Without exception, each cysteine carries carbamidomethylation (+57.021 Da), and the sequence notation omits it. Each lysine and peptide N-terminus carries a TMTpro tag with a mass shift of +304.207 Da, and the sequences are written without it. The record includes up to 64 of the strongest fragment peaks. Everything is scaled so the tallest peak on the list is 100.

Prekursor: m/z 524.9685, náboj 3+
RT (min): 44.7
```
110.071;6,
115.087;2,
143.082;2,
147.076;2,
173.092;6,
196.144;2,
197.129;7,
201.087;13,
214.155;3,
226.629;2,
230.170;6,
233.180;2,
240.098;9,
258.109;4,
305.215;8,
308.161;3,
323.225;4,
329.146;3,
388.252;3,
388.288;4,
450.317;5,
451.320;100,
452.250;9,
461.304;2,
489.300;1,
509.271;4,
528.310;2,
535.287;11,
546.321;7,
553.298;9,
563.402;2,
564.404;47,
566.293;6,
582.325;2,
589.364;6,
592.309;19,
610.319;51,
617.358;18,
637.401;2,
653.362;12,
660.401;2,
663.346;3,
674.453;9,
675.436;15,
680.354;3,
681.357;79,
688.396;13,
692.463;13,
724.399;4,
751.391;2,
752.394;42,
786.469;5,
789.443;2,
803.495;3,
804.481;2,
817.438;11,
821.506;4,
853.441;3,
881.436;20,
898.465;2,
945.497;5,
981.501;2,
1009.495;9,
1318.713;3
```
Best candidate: GAMSTEQIK - 95%
Molecular formula: C55[13C]14H119N13[15N]4O21S; Theoretical neutral mass: 1571.8838 Da; Share of listed intensity explained: 42%; Cleavages seen: 4 of 8; Source protein: Alanine--tRNA ligase, cytoplasmic (Aars1, P50475); Location: 642-650; Species: Rattus norvegicus; Neutral mass: 1571.884 Da; Stretches of unproven order: G1-T5
Assigned peaks: [(305.215, "cleaved tag"), (451.320, "y1"), (564.404, "y2"), (674.453, "y3-H2O"), (675.436, "y3-NH3"), (692.463, "y3"), (724.399, "a5"), (752.394, "b5"), (803.495, "y4-H2O"), (804.481, "y4-NH3"), (821.506, "y4"), (853.441, "a6"), (881.436, "b6"), (981.501, "a7"), (1009.495, "b7")]

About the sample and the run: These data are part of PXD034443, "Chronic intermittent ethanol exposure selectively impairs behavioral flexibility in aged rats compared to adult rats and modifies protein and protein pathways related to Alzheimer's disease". Taxonomy: Rattus norvegicus. Conditions of this sample: material: hippocampus; time: young adult (8 weeks old at start); tmt mix: ethanol gavage and water gavage rats; fraction: 4. Proteolysis was carried out with trypsin. Instrument used: Q Exactive HF.